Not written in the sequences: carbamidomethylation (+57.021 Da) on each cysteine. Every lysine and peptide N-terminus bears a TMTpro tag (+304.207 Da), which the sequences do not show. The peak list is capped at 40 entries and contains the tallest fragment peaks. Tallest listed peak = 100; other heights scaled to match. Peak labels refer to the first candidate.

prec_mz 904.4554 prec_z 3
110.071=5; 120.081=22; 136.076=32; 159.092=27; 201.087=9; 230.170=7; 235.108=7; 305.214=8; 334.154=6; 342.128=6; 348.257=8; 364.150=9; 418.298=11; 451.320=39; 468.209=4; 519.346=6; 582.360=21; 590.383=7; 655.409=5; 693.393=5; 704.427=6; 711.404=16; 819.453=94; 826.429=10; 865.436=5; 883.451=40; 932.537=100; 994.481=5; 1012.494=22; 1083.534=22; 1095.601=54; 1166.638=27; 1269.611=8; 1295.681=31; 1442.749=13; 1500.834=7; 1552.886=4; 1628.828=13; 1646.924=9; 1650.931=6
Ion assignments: 120.081 (immonium F), 136.076 (immonium Y), 159.092 (immonium W), 201.087 (internal AE), 235.108 (internal YA), 305.214 (cleaved tag), 334.154 (internal FW), 364.150 (internal YAE), 418.298 (b1), 451.320 (y1), 519.346 (b2), 582.360 (y2), 590.383 (b3), 693.393 (y3-H2O), 704.427 (b4), 711.404 (y3), 819.453 (b5), 826.429 (y4), 865.436 (y5-H2O), 883.451 (y5), 932.537 (b6), 994.481 (y6-H2O), 1012.494 (y6), 1083.534 (y7), 1095.601 (b7), 1166.638 (b8), 1269.611 (y8), 1295.681 (b9), 1442.749 (b10), 1628.828 (b11)
Rank 1: LTANDIYAEFWAEGDEMK, almost certain
Modified residues: only the fixed ones
Molecular formula: C110[13C]14H185N23[15N]4O38S
Calculated monoisotopic mass: 2710.3446 Da
Protein: cAMP and cAMP-inhibited cGMP 3',5'-cyclic phosphodiesterase 10A (Pde10a, Q9QYJ6)
Protein's organism: Rattus norvegicus
Measured neutral mass: 2710.344 Da

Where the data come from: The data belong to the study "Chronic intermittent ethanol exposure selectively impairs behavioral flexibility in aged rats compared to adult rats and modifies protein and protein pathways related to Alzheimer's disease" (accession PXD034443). The biological source of the sample is Rattus norvegicus. Conditions of this sample: material: hippocampus; time: aged (70 weeks old at start); tmt mix: ethanol gavage and water gavage rats; fraction: 22. Enzyme: trypsin. MS/MS acquired on Q Exactive HF.